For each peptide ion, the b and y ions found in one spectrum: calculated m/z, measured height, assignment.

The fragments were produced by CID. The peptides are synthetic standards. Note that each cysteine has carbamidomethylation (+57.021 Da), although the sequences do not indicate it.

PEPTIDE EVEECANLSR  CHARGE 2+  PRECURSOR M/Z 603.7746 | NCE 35
- 175.119 | 0.05 "y1";
- 229.118 | 0.09 "b2";
- 262.151 | 0.79 "y2";
- 358.161 | 0.05 "b3";
- 360.677 | 0.04 "y6(2+)";
- 375.235 | 0.50 "y3";
- 425.198 | 0.16 "y7(2+)";
- 487.203 | 0.09 "b4";
- 489.278 | 1.00 "y4";
- 489.719 | 1.00 "y8(2+)";
- 539.253 | 0.04 "y9(2+)";
- 560.315 | 0.59 "y5";
- 647.234 | 0.05 "b5";
- 718.271 | 0.09 "b6";
- 720.346 | 0.81 "y6";
- 832.314 | 0.11 "b7";
- 849.388 | 0.53 "y7";
- 945.398 | 0.15 "b8";
- 978.431 | 0.53 "y8";
- 1032.430 | 0.05 "b9"

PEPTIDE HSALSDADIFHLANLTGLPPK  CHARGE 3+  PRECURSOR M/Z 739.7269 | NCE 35
- 225.098 | 0.02 "b2";
- 244.166 | 0.04 "y2";
- 256.166 | 0.01 "y5(2+)";
- 296.135 | 0.06 "b3";
- 306.143 | 0.01 "b6(2+)";
- 341.218 | 0.82 "y3";
- 399.175 | 0.05 "b8(2+)";
- 409.219 | 0.02 "b4";
- 420.253 | 0.08 "y8(2+)";
- 454.302 | 0.11 "y4";
- 496.251 | 0.10 "b5";
- 511.324 | 0.18 "y5";
- 512.313 | 0.14 "y10(2+)";
- 529.251 | 0.17 "b10(2+)";
- 580.843 | 0.23 "y11(2+)";
- 597.781 | 0.46 "b11(2+)";
- 611.278 | 0.28 "b6";
- 612.372 | 0.18 "y6";
- 654.323 | 0.36 "b12(2+)";
- 654.377 | 0.36 "y12(2+)";
- 682.315 | 0.08 "b7";
- 689.841 | 0.12 "b13(2+)";
- 710.919 | 0.33 "y13(2+)";
- 725.456 | 0.21 "y7";
- 746.863 | 0.10 "b14(2+)";
- 768.433 | 0.08 "y14(2+)";
- 797.342 | 0.13 "b8";
- 803.951 | 0.20 "y15(2+)";
- 839.499 | 0.27 "y8";
- 853.928 | 0.13 "b16(2+)";
- 861.465 | 0.14 "y16(2+)";
- 882.439 | 0.40 "b17(2+)";
- 904.981 | 0.11 "y17(2+)";
- 910.427 | 0.49 "b9";
- 910.536 | 0.49 "y9";
- 938.981 | 1.00 "b18(2+)";
- 961.523 | 0.13 "y18(2+)";
- 987.508 | 0.18 "b19(2+)";
- 997.041 | 0.57 "y19(2+)";
- 1023.620 | 0.20 "y10";
- 1036.034 | 0.20 "b20(2+)";
- 1040.557 | 0.31 "y20(2+)";
- 1057.495 | 0.12 "b10";
- 1160.679 | 0.05 "y11";
- 1194.554 | 0.03 "b11";
- 1307.638 | 0.05 "b12";
- 1307.747 | 0.05 "y12";
- 1420.831 | 0.01 "y13";
- 1492.718 | 0.02 "b14";
- 1606.895 | 0.01 "y15";
- 1808.954 | 0.02 "y17"

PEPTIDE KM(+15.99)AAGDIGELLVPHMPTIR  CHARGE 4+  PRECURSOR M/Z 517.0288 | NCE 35
- 174.091 | 0.01 "b3(2+)";
- 175.119 | 0.03 "y1";
- 195.129 | 0.01 "y3(2+)";
- 238.120 | 0.01 "b5(2+)";
- 252.139 | 0.01 "y6(3+)";
- 276.138 | 0.01 "b2";
- 284.490 | 0.02 "y7(3+)";
- 288.203 | 0.02 "y2";
- 295.634 | 0.02 "b6(2+)";
- 309.176 | 0.01 "y5(2+)";
- 347.175 | 0.03 "b3";
- 352.176 | 0.11 "b7(2+)";
- 355.208 | 0.03 "y9(3+)";
- 377.705 | 0.06 "y6(2+)";
- 380.687 | 0.06 "b8(2+)";
- 389.251 | 0.04 "y3";
- 392.902 | 0.14 "y10(3+)";
- 418.212 | 0.08 "b4";
- 426.231 | 0.44 "y7(2+)";
- 435.916 | 0.08 "y11(3+)";
- 445.208 | 0.28 "b9(2+)";
- 454.924 | 0.28 "y12(3+)";
- 475.233 | 0.05 "b5";
- 475.766 | 0.62 "y8(2+)";
- 483.590 | 0.08 "b14(3+)";
- 486.303 | 0.09 "y4";
- 492.618 | 0.12 "y13(3+)";
- 501.750 | 0.93 "b10(2+)";
- 527.271 | 0.05 "b15(3+)";
- 532.308 | 1.00 "y9(2+)";
- 549.968 | 0.05 "y15(3+)";
- 558.292 | 0.33 "b11(2+)";
- 559.621 | 0.16 "b16(3+)";
- 573.647 | 0.02 "y16(3+)";
- 588.850 | 0.53 "y10(2+)";
- 590.260 | 0.30 "b6";
- 593.304 | 0.08 "b17(3+)";
- 607.826 | 0.19 "b12(2+)";
- 617.344 | 0.08 "y5";
- 630.999 | 0.06 "b18(3+)";
- 646.338 | 0.11 "y18(3+)";
- 653.371 | 0.28 "y11(2+)";
- 656.352 | 0.03 "b13(2+)";
- 681.882 | 0.58 "y12(2+)";
- 703.344 | 0.18 "b7";
- 738.424 | 0.03 "y13(2+)";
- 754.403 | 0.02 "y6";
- 760.366 | 0.07 "b8";
- 790.402 | 0.02 "b15(2+)";
- 824.448 | 0.01 "y15(2+)";
- 838.929 | 0.02 "b16(2+)";
- 851.456 | 0.02 "y7";
- 889.408 | 0.09 "b9";
- 889.452 | 0.09 "b17(2+)";
- 895.485 | 0.01 "y17(2+)";
- 1002.492 | 0.02 "b10";
- 1063.608 | 0.01 "y9"

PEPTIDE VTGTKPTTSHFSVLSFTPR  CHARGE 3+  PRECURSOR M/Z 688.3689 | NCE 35
- 201.123 | 0.02 "b2";
- 244.147 | 0.03 "b5(2+)";
- 258.145 | 0.04 "b3";
- 272.172 | 0.10 "y2";
- 292.674 | 0.02 "b6(2+)";
- 343.198 | 0.07 "b7(2+)";
- 359.193 | 0.07 "b4";
- 360.706 | 0.04 "y6(2+)";
- 373.219 | 0.12 "y3";
- 410.240 | 0.02 "y7(2+)";
- 437.237 | 0.02 "b9(2+)";
- 453.756 | 0.02 "y8(2+)";
- 487.287 | 0.09 "b5";
- 505.767 | 0.55 "b10(2+)";
- 520.288 | 0.39 "y4";
- 527.290 | 0.09 "y9(2+)";
- 579.301 | 0.55 "b11(2+)";
- 584.340 | 0.09 "b6";
- 607.320 | 1.00 "y5";
- 622.817 | 0.73 "b12(2+)";
- 639.336 | 0.13 "y11(2+)";
- 672.351 | 0.33 "b13(2+)";
- 720.404 | 0.87 "y6";
- 728.893 | 0.67 "b14(2+)";
- 740.383 | 0.03 "y13(2+)";
- 772.409 | 0.32 "b15(2+)";
- 786.436 | 0.12 "b8";
- 788.910 | 0.46 "y14(2+)";
- 819.472 | 0.49 "y7";
- 845.944 | 0.06 "b16(2+)";
- 852.957 | 0.16 "y15(2+)";
- 873.468 | 0.16 "b9";
- 896.467 | 0.13 "b17(2+)";
- 903.481 | 0.06 "y16(2+)";
- 906.504 | 0.86 "y8";
- 931.992 | 0.43 "y17(2+)";
- 944.994 | 0.05 "b18(2+)";
- 1010.527 | 0.08 "b10";
- 1053.573 | 0.45 "y9";
- 1157.595 | 0.01 "b11";
- 1190.632 | 0.01 "y10";
- 1244.627 | 0.01 "b12";
- 1277.664 | 0.01 "y11";
- 1343.695 | 0.01 "b13"

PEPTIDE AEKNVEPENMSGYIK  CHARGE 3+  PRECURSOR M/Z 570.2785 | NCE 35
- 165.095 | 0.01 "b3(2+)";
- 201.087 | 0.04 "b2";
- 212.134 | 0.01 "y3(2+)";
- 222.116 | 0.01 "b4(2+)";
- 260.197 | 0.03 "y2";
- 271.650 | 0.01 "b5(2+)";
- 284.160 | 0.01 "y5(2+)";
- 329.182 | 0.01 "b3";
- 336.172 | 0.18 "b6(2+)";
- 349.681 | 0.01 "y6(2+)";
- 384.698 | 0.09 "b7(2+)";
- 406.702 | 0.03 "y7(2+)";
- 423.260 | 0.03 "y3";
- 443.225 | 0.03 "b4";
- 449.219 | 0.14 "b8(2+)";
- 471.223 | 0.10 "y8(2+)";
- 480.282 | 0.05 "y4";
- 506.241 | 0.12 "b9(2+)";
- 519.750 | 1.00 "y9(2+)";
- 542.293 | 0.17 "b5";
- 567.314 | 0.01 "y5";
- 584.271 | 0.05 "y10(2+)";
- 615.277 | 0.03 "b11(2+)";
- 643.788 | 0.02 "b12(2+)";
- 671.336 | 0.60 "b6";
- 690.827 | 0.03 "y12(2+)";
- 698.354 | 0.10 "y6";
- 725.319 | 0.03 "b13(2+)";
- 754.874 | 0.41 "y13(2+)";
- 781.861 | 0.09 "b14(2+)";
- 812.397 | 0.17 "y7";
- 819.396 | 0.02 "y14(2+)";
- 897.431 | 0.04 "b8";
- 941.440 | 0.01 "y8";
- 1011.474 | 0.01 "b9";
- 1038.492 | 0.17 "y9";
- 1167.535 | 0.01 "y10";
- 1229.547 | 0.01 "b11"